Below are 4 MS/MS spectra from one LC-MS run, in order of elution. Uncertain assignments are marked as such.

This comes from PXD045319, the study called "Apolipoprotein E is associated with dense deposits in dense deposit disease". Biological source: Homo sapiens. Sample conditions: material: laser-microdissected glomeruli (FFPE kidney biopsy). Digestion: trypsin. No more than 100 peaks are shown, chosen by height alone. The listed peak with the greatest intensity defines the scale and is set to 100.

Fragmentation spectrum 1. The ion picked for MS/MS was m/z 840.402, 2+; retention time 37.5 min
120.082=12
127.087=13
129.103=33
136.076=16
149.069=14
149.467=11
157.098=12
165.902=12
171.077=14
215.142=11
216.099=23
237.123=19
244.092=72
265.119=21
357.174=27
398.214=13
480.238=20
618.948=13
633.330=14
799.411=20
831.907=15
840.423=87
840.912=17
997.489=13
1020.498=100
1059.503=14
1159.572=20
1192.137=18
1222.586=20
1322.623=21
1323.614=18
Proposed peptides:
#1 NEITGHTYKFPC[Carbamidomethyl]GR | weak
Peaks accounted for: 120.082 -> immonium F | 136.076 -> immonium Y | 216.099 -> a2 | 244.092 -> b2 | 357.174 -> b3 | 1222.586 -> y10

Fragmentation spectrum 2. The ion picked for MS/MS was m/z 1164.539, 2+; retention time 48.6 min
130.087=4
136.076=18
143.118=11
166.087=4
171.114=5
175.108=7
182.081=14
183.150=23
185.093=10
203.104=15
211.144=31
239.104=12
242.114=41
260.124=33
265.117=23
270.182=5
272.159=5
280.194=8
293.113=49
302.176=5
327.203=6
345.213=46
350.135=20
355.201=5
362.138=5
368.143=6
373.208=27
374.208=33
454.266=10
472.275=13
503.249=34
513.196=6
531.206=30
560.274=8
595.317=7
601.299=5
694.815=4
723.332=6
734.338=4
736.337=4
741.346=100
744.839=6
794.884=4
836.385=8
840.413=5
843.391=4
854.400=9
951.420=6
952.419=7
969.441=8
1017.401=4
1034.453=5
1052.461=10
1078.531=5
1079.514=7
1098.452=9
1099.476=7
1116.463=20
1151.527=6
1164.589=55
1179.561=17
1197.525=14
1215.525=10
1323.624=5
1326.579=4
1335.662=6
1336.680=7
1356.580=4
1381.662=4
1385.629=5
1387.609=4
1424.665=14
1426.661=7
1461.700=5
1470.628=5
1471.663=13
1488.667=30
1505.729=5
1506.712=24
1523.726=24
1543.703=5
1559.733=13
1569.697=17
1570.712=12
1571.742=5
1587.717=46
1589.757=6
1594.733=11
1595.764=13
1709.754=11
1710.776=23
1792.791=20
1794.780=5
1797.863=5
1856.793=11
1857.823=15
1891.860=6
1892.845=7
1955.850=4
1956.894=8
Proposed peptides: unassigned

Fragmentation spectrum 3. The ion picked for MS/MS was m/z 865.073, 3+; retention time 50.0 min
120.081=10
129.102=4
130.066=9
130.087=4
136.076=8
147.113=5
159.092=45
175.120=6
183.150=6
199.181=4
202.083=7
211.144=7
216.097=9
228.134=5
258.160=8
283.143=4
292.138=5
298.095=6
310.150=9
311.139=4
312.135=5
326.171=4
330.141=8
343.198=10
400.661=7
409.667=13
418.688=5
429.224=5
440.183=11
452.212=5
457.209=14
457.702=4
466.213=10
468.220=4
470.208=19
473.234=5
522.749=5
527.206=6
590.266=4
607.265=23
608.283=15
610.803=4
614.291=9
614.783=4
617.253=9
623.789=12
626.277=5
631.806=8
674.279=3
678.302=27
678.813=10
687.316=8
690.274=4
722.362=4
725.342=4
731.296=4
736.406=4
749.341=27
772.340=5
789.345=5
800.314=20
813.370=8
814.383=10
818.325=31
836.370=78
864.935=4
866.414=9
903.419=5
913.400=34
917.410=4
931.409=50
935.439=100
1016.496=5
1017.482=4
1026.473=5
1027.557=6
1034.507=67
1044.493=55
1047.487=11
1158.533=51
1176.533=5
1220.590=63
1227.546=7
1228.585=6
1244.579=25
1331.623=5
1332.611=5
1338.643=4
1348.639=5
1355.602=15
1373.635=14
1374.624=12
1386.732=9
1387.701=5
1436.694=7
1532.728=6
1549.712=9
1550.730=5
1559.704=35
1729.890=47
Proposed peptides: unassigned

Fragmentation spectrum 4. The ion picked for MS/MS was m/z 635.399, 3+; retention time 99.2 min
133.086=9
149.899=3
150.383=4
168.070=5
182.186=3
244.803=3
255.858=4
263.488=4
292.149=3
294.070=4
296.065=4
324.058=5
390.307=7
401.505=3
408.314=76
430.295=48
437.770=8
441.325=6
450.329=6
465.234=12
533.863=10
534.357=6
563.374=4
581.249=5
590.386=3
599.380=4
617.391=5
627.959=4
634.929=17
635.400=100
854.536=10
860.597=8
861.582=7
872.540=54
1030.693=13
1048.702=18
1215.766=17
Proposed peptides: unidentified